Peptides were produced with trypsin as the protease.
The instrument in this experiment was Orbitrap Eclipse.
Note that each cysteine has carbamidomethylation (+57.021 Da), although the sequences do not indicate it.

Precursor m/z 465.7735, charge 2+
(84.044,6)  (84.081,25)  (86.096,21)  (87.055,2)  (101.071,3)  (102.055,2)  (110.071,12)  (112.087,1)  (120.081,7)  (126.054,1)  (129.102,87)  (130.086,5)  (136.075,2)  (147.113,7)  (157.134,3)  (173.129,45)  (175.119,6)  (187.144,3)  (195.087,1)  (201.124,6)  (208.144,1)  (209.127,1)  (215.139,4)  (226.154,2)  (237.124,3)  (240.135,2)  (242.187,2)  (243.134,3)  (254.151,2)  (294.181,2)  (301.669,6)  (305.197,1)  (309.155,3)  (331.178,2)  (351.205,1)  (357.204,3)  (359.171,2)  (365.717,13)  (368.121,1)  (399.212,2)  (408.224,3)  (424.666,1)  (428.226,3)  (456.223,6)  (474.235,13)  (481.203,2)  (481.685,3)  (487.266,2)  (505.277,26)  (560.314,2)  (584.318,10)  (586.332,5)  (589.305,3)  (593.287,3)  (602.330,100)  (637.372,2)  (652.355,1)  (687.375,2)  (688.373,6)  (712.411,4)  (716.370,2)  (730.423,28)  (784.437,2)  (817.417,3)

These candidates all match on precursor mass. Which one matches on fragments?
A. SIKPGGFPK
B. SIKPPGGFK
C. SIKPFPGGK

SIKPPGGFK (B).

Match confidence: secure
Marked peaks:
84.081 immonium K-NH3
86.096 immonium L/I
120.081 immonium F
129.102 y1-H2O
130.086 y1-NH3
147.113 y1
173.129 a2
201.124 b2
226.154 int(KP)
242.187 int(IK)
294.181 y2
301.669 y6²⁺
309.155 int(PPGG)
351.205 y3
357.204 y7-NH3²⁺
359.171 int(PGGF)
365.717 y7²⁺
408.224 y4
456.223 int(PPGGF)
505.277 y5
602.330 y6
637.372 b7
730.423 y7
784.437 b8